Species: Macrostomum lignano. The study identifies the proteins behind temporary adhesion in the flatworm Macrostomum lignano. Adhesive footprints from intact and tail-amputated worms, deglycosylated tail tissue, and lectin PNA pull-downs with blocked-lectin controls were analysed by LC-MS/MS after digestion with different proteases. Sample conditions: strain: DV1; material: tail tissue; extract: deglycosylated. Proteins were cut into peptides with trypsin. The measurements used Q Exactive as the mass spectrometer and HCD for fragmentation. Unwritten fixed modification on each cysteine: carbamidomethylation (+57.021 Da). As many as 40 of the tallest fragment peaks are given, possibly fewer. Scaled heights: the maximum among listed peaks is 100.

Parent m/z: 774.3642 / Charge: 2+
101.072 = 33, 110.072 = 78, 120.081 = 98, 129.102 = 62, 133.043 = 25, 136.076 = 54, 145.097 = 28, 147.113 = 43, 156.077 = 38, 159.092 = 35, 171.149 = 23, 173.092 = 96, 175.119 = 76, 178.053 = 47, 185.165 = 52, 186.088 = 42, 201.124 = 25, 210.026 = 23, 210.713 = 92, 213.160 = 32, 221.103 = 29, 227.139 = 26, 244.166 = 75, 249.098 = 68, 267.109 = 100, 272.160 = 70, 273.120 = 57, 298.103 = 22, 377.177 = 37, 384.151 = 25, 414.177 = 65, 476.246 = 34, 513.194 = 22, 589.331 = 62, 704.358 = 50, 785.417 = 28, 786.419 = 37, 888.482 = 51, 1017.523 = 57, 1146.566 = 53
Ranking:
1. ESGQEEIADIVSDR, confident, 99%
Modified residues: none; Molecular formula: C62H102N18O28; Monoisotopic mass: 1546.7111 Da; Precursor mass error: +1.8 ppm; Cleavages seen: 8 of 13; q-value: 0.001; Measured neutral mass: 1546.714 Da; Stretches of unproven order: E1-Q4, I7-A8, S12-D13
Ion assignments:
101.072 = 33 [Q immonium], 110.072 = 78 [n/a], 120.081 = 98 [n/a], 129.102 = 62 [n/a], 133.043 = 25 [n/a], 136.076 = 54 [n/a], 145.097 = 28 [n/a], 147.113 = 43 [n/a], 156.077 = 38 [n/a], 159.092 = 35 [n/a], 171.149 = 23 [n/a], 173.092 = 96 [n/a], 175.119 = 76 [y1], 178.053 = 47 [n/a], 185.165 = 52 [n/a], 186.088 = 42 [n/a], 201.124 = 25 [n/a], 210.026 = 23 [n/a], 210.713 = 92 [n/a], 213.160 = 32 [n/a], 221.103 = 29 [n/a], 227.139 = 26 [n/a], 244.166 = 75 [n/a], 249.098 = 68 [n/a], 267.109 = 100 [n/a], 272.160 = 70 [n/a], 273.120 = 57 [y2-NH3], 298.103 = 22 [n/a], 377.177 = 37 [y3], 384.151 = 25 [b4-H2O], 414.177 = 65 [n/a], 476.246 = 34 [y4], 513.194 = 22 [b5-H2O], 589.331 = 62 [y5], 704.358 = 50 [y6], 785.417 = 28 [n/a], 786.419 = 37 [n/a], 888.482 = 51 [y8], 1017.523 = 57 [y9], 1146.566 = 53 [y10]